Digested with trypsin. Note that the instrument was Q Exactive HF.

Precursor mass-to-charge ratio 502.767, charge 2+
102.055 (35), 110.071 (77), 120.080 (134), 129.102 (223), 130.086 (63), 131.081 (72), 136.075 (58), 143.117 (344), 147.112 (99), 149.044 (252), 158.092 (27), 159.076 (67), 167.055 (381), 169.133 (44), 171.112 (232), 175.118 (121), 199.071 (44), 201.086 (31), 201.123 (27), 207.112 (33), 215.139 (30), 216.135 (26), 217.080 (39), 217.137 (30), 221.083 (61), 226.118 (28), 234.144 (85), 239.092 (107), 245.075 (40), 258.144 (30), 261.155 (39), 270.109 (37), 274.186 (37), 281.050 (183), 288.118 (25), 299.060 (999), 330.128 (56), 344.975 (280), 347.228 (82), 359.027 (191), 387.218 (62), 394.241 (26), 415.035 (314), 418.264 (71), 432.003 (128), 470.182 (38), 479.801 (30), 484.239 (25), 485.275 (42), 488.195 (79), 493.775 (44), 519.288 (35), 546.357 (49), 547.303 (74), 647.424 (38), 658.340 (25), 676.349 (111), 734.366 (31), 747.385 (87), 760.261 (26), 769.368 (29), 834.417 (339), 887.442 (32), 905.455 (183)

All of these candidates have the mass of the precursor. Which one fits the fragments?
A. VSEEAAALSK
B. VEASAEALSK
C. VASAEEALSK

Answer: C
b and y ions matched in the spectrum: 5 for A, 6 for B and 11 for C.

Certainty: very strong
Ions assigned:
102.055	imm E
129.102	y1-H2O
130.086	y1-NH3
143.117	a2
147.112	y1
171.112	b2
216.135	y2-H2O
234.144	y2
258.144	b3
270.109	internal SAE-H2O
288.118	internal SAE
330.128	internal AEE
347.228	y3
418.264	y4
547.303	y5
658.340	y6-H2O
676.349	y6
747.385	y7
834.417	y8
887.442	y9-H2O
905.455	y9